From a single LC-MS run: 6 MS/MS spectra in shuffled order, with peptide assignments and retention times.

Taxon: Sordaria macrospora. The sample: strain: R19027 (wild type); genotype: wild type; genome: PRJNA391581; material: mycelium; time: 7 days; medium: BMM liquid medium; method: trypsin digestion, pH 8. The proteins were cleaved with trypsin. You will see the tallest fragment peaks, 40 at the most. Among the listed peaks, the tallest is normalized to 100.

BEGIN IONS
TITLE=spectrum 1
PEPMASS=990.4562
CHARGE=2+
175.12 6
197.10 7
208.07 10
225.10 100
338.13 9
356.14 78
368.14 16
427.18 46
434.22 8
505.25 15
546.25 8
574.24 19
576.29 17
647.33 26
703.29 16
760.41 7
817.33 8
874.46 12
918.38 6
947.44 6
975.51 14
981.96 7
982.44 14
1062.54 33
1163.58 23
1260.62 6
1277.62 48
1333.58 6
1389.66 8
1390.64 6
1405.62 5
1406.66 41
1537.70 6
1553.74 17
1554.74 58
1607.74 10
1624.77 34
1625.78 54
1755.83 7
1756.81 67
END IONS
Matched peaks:
175.12	y1
197.10	a2
225.10	b2
338.13	b3-H2O
356.14	b3
427.18	b4
434.22	y3
505.25	y4
546.25	a5
574.24	b5
576.29	y5
647.33	y6
703.29	b6
760.41	y7
817.33	b7
874.46	y8
918.38	b8
975.51	y9
1062.54	y10
1163.58	y11
1277.62	y12
1333.58	b12
1406.66	y13
1553.74	y14
1607.74	y15-NH3
1624.77	y15
1625.78	y15+i
1755.83	y16
Potential peptides: {"SHMAFENTSTNIAAAQMR": "very high, 99%"}
RT: 37.8 min

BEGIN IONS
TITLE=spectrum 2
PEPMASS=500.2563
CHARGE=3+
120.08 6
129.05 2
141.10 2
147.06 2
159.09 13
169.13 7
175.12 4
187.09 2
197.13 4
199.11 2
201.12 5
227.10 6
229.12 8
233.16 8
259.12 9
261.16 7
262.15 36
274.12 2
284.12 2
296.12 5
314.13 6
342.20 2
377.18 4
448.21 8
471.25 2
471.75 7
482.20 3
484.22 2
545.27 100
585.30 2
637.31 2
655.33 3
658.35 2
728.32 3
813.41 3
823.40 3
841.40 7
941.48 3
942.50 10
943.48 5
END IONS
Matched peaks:
159.09	imm W
175.12	y1
199.11	PE-CO internal
201.12	a2
227.10	PE internal
229.12	b2
262.15	y2
274.12	SW internal
284.12	PAD internal
296.12	PES-H2O internal
314.13	PES internal
342.20	b3
377.18	y3
448.21	y4
545.27	y5
637.31	b6-H2O
655.33	b6
658.35	y6
823.40	b7-H2O
841.40	b7
Potential peptides: {"VELPESWIPADSR": "very high, 99%"}
RT: 65.9 min

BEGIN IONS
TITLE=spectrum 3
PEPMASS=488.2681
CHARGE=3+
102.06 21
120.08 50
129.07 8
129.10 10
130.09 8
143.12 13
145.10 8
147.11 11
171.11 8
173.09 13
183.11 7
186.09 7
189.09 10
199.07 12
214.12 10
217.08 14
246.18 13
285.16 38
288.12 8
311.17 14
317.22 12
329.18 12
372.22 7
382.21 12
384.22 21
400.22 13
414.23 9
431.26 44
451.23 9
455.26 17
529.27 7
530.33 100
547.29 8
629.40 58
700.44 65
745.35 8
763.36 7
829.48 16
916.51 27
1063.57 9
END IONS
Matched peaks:
102.06	imm E
120.08	imm F
129.07	b2
129.10	y1-H2O
130.09	y1-NH3
143.12	AV-CO internal
145.10	TA-CO internal
147.11	y1
171.11	AV internal
173.09	TA internal
186.09	NA internal
189.09	SE-CO internal
199.07	SE-H2O internal
214.12	VN internal
217.08	SE internal
246.18	y2
285.16	VNA internal
288.12	SEA internal
311.17	b4-H2O
317.22	y3
329.18	b4
372.22	a5
382.21	b5-H2O
384.22	AVVN internal
400.22	b5
414.23	y4-NH3
431.26	y4
529.27	b6-H2O
530.33	y5
547.29	b6
629.40	y6
700.44	y7
745.35	b8-H2O
763.36	b8
829.48	y8
916.51	y9
1063.57	y10
Potential peptides: {"AGVTAFSEAVVNAVK": "very high, 99%"}
RT: 61.9 min

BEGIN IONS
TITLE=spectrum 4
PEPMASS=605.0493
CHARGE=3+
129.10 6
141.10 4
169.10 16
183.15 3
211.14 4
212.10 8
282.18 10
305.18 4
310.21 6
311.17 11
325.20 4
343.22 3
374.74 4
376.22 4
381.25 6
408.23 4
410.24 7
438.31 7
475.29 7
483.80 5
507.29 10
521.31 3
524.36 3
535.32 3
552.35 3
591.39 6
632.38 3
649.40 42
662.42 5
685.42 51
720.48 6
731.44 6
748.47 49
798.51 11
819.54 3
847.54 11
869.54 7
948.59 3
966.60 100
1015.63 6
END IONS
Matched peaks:
129.10	y1-H2O
141.10	PA-CO internal
169.10	PA internal
211.14	b4-NH3²⁺
212.10	PN internal
282.18	PAL internal
305.18	y3
310.21	IPV internal
311.17	VPN internal
325.20	b6²⁺
343.22	y7²⁺
374.74	b7²⁺
376.22	y4
381.25	VPAL internal
408.23	PVPN internal
410.24	VPNV internal
438.31	b4
475.29	y5
483.80	y10²⁺
507.29	PVPNV internal
591.39	PALPLV internal
632.38	b6-NH3
649.40	b6
685.42	y7
720.48	a7
731.44	b7-NH3
748.47	b7
798.51	y8
819.54	a8
847.54	b8
869.54	y9
948.59	y10-H2O
966.60	y10
1015.63	b10
Potential peptides: {"KIPVPNVVPALPLVASAK": "very high, 99%"}
RT: 74.2 min

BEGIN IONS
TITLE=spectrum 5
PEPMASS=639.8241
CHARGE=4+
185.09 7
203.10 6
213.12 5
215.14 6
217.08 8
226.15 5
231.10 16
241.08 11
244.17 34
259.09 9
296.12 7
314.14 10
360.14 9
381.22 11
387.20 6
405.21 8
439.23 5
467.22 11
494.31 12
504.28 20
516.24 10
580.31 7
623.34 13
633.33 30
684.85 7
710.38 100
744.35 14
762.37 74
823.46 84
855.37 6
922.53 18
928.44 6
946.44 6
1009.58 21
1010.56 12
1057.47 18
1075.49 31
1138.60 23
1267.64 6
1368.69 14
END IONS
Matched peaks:
203.10	TE-CO internal
215.14	IT internal
217.08	SE internal
226.15	y2-H2O
231.10	TE internal
241.08	EE-H2O internal
244.17	y2
259.09	EE internal
296.12	EPS-H2O internal
314.14	EPS internal
360.14	TEE internal
381.22	y3
387.20	b3-H2O
405.21	b3
467.22	SELH internal
494.31	y4
504.28	b4
623.34	y5
633.33	b5
684.85	y12²⁺
710.38	y6
744.35	b6-H2O
762.37	b6
823.46	y7
922.53	y8
928.44	b8-H2O
946.44	b8
1009.58	y9
1057.47	b9-H2O
1075.49	b9
1138.60	y10
1267.64	y11
1368.69	y12
Potential peptides: {"KFEVEEPSEITEESVLSELHPK": "very high, 99%"}
RT: 64.0 min

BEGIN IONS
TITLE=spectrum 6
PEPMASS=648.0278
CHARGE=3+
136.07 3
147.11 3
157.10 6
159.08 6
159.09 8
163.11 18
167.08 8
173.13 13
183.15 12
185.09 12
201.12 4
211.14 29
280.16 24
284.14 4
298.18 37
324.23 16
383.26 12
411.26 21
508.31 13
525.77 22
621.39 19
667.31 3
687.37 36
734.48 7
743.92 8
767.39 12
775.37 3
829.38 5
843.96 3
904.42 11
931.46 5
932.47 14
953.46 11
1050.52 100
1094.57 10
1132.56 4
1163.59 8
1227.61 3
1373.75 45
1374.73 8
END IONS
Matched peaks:
147.11	y1
157.10	PS-CO internal
159.08	b2
159.09	imm W
167.08	PS-H2O internal
173.13	SL-CO internal
183.15	IP-CO internal
185.09	PS internal
201.12	SL internal
211.14	IP internal
280.16	PSL-H2O internal
284.14	PW internal
298.18	PSL internal
324.23	LIP internal
411.26	PSLI internal
508.31	PSLIP internal
525.77	y8²⁺
621.39	PSLIPL internal
687.37	y11²⁺
743.92	y12²⁺
767.39	y6
775.37	PWSKEF internal
843.96	y14²⁺
953.46	y7
1050.52	y8
1163.59	y9
1373.75	y11
Potential peptides: {"SAPSLIPLLPWSKEFEK": "very high, 99%"}
RT: 83.6 min